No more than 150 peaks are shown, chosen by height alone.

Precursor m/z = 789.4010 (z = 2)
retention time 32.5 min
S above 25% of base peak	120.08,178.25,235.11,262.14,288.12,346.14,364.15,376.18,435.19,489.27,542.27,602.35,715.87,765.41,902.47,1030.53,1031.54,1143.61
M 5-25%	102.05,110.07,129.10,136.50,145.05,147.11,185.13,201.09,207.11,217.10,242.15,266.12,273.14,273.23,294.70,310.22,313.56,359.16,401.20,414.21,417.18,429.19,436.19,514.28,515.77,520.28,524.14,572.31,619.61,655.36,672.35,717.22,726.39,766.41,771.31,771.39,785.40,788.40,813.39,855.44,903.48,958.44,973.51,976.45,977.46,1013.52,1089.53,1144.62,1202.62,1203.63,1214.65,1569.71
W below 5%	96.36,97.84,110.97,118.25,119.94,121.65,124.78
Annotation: y1 +K at 147.11, y2 +D at 262.14, y3 +N at 376.18, y4 +I at 489.27, y5 +I at 602.35, y6 +Y at 765.41, y7 +H at 902.47, y8 +A at 973.51, y9 +G at 1030.53, y9^2+ at 515.77, y10 +I at 1143.61, y10^2+ at 572.31, y11 +A at 1214.65, y12^2+ +E at 672.35, y13^2+ +S at 715.87, b2 +FS at 235.11, b3 +E at 364.15, b4 +A at 435.19, b8 at 813.39, b9 +Y at 976.45, b10 +I at 1089.53, b11 +I at 1202.62, y1-18 at 129.10, y3-17 at 359.16, b2-18 at 217.10, b3-18 at 346.14, b4-18 at 417.18, b9-18 at 958.44, a2 at 207.11, int(AI) at 185.13, int(EA) at 201.09, int(AIG) at 242.15, int(GAH) at 266.12, int(SEA) at 288.12, int(HYI) at 414.21, int(GAHY) at 429.19, immonium E at 102.05, immonium H at 110.07, immonium F at 120.08, b4 iso1 at 436.19, y6 iso1 at 766.41, y7 iso1 at 903.48, b9 iso1 at 977.46, y9 iso1 at 1031.54, y10 iso1 at 1144.62, b11 iso1 at 1203.63
Ranked matches:
1) FSEAIGAHYIINDK: 99%
Modifications: none | Elemental formula: C72H108N18O22 | Calculated monoisotopic mass: 1576.7886 Da | Precursor mass error: -0.7 ppm | Explained intensity: 76% | Bond coverage: 13 of 13 | Residues the ladder does not order: none

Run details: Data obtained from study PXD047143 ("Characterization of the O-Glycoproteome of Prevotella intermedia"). Sample from Prevotella intermedia ATCC 25611 = DSM 20706. For digestion, trypsin was used. Analysis was carried out on Orbitrap Fusion Lumos.